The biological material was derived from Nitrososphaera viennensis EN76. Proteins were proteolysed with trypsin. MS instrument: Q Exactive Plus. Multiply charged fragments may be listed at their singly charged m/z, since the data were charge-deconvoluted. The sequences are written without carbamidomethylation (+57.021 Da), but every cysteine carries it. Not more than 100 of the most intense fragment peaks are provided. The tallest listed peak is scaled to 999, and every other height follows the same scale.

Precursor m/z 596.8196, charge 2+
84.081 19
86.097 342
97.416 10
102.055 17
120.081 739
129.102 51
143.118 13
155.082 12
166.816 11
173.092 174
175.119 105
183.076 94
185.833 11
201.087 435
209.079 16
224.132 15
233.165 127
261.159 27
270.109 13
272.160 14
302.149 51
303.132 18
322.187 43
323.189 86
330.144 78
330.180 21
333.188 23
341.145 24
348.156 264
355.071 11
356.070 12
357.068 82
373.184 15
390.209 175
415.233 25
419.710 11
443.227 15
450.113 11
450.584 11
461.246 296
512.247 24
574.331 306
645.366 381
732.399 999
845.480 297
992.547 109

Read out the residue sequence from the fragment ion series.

With a charge of 2+, the precursor at m/z 596.8196 amounts to 1191.625 Da as a neutral molecule.

For the y series, read from the C-terminus and start from water plus a proton (19.018):
y1 175.119: +156.101 = R
y3 333.188: +158.069 = a gap, perhaps A + S, or G + T
y4 390.209: +57.021 = G
y6 574.331: +184.122 = a gap, perhaps A + L/I
y7 645.366: +71.035 = A
y9 845.480: +200.114 = a gap, perhaps L/I + S, or T + V
y10 992.547: +147.067 = F
How far from the last y ion to MH+? 200.08 = a gap, perhaps A + E

b ions: N-terminus first, starting mass one proton (1.007):
b2 201.087: +200.080 = a gap, perhaps A + E
b3 348.156: +147.069 = F
b4 461.246: +113.090 = L/I
b 732.399: +271.153 = a stretch of undetermined residues

Given the precursor mass, the b ion at 461.246 and the y ion at 645.366 break bonds that are 87.03 apart: S
Given the precursor mass, the b ion at 732.399 and the y ion at 574.331 break bonds that are 113.09 apart: L/I
Given the precursor mass, the b ion at 732.399 and the y ion at 390.209 break bonds that are 71.03 apart: A

Combined: (200.080 Da)FLSALAG(158.069 Da)R. These steps give only the mass of each gap. L stands for leucine or isoleucine, which have the same mass.

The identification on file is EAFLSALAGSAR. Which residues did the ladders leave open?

The gap of 200.080 is EA, calculated 200.080.
The gap of 158.069 is SA, calculated 158.069.
Peptide mass: 1191.625 Da (calculated).

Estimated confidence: 99%
Fragment ions:
175.12	y1+
333.19	y3+
390.21	y4+
574.33	y6+
645.37	y7+
323.19	y7++
845.48	y9+
992.55	y10+
201.09	b2+
348.16	b3+
461.25	b4+
732.40	b7+
373.18	y4-NH3+
183.08	b2-H2O+
330.14	b3-H2O+
443.23	b4-H2O+
102.06	a1+
173.09	a2+
233.17	internal-FL-CO
261.16	internal-FL
272.16	internal-LSA
86.10	immonium L/I
120.08	immonium F